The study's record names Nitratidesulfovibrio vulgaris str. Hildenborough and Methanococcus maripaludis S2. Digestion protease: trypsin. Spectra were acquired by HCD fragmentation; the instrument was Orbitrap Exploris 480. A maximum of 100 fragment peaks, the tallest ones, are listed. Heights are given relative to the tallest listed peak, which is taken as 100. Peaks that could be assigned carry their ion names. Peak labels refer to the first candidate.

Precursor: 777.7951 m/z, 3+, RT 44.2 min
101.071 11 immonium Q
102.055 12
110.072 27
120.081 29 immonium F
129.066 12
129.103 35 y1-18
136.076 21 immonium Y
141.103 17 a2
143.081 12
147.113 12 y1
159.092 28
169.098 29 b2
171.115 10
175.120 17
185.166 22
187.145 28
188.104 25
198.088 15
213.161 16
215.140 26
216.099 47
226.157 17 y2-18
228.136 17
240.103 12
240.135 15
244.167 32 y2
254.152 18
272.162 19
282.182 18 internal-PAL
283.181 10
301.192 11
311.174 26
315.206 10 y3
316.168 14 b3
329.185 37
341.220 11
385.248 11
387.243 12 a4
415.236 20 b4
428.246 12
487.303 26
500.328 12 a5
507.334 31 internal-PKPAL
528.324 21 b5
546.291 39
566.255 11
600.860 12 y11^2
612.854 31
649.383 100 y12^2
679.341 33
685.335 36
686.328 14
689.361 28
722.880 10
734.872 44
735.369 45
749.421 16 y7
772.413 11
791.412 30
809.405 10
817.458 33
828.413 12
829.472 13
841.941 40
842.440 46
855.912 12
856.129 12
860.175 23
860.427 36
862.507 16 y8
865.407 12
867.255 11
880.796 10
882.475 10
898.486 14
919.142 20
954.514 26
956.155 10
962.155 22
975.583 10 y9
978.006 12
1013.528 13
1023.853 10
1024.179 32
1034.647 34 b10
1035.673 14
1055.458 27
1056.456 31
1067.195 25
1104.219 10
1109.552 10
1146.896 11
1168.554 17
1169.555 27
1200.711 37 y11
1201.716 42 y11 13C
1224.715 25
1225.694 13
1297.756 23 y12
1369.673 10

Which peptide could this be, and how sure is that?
{"APFVLPKPALPPQLISYALAPK": "90%"}

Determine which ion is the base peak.
It is y12^2 at m/z 649.383: the last 12 residues (PPQLISYALAPK), charge 2+.